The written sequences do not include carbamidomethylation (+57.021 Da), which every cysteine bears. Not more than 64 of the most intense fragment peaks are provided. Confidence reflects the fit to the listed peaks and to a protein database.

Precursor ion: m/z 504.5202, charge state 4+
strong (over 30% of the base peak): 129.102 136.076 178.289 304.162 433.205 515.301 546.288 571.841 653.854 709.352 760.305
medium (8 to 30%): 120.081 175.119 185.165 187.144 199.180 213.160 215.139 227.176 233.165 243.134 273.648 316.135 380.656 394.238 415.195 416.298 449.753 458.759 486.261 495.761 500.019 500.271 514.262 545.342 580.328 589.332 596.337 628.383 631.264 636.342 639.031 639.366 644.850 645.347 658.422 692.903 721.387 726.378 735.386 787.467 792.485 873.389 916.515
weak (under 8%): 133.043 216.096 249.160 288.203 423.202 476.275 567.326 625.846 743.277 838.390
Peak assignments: y1 175.119; y2 288.203; y3 416.298; y4 545.342; y5 658.422; y6 787.467; y6^2 394.238; y7 916.515; y7^2 458.759; y8^2 515.301; y9^2 571.841; y10^2 628.383; y11^2 692.903; b3^2 216.096; b5 631.264; b5^2 316.135; b6 760.305; b6^2 380.656; b7 873.389; y7-18^2 449.753; b6-17 743.277; a1 133.043; parent-18^4 500.019; internal EIEK 500.271
Assignment: CNRAEELLLEEIEKLR
Reliability: confident
Modified residues: only the fixed ones; Theoretical neutral mass: 2014.0517 Da; Bonds covered: 12 of 15; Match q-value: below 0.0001; Source protein: Dynein regulatory complex protein 9 (Iqcg, Q80W32); Species: Mus musculus; Neutral mass: 2014.052 Da; Order not shown by the fragments: C1-R3, A4-E5

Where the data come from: Species: Mus musculus. Sample details: material: chromatoid body from testis; genotype: control (Smg6 floxed, Ngn3-Cre negative); extract: DDX4 immunoprecipitation (chromatoid body isolation). The digest was prepared with trypsin. Note that the data were acquired on LTQ Orbitrap Elite with HCD fragmentation.